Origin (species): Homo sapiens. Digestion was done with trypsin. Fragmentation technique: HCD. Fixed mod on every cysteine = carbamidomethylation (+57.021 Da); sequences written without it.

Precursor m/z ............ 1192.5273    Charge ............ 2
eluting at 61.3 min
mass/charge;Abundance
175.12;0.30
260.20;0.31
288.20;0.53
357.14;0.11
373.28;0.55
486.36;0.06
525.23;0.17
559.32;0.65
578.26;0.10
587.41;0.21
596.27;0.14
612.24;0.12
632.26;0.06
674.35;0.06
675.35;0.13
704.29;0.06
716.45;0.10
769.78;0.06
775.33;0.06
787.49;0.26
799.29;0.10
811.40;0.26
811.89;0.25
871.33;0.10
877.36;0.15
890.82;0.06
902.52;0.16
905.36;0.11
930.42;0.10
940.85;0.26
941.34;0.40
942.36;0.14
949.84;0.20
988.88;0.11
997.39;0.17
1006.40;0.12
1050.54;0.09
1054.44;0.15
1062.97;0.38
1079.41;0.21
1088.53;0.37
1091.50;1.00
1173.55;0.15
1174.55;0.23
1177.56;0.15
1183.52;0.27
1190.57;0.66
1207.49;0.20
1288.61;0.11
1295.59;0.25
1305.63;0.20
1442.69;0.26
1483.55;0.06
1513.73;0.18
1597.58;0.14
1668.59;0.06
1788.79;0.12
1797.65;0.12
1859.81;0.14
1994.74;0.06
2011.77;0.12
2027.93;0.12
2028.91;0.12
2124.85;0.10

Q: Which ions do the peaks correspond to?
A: y2 (260.20); b4 (357.14); y3 (373.28); y4 (486.36); b6 (525.23); b7-H2O (578.26); y5 (587.41); b7 (596.27); y6 (716.45); y7 (787.49); b15++ (799.29); b9 (871.33); b17-NH3++ (890.82); y8 (902.52); y16++ (930.42); b18-H2O++ (940.85); b18-NH3++ (941.34); b10 (942.36); b18++ (949.84); b19-H2O++ (997.39); b19++ (1006.40); y19++ (1062.97); b11 (1079.41); y20++ (1091.50); y10 (1177.56); prec-H2O++ (1183.52); b12 (1207.49); y11-NH3 (1288.61); y11 (1305.63); y12 (1442.69); y13 (1513.73); b15 (1597.58); b16 (1668.59); y15 (1788.79); b17 (1797.65); y16 (1859.81); b19-NH3 (1994.74); b19 (2011.77); y18 (2027.93); b20 (2124.85)

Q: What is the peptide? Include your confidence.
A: SDGPPAACDAHQCDDAETILLK
Estimated confidence: very high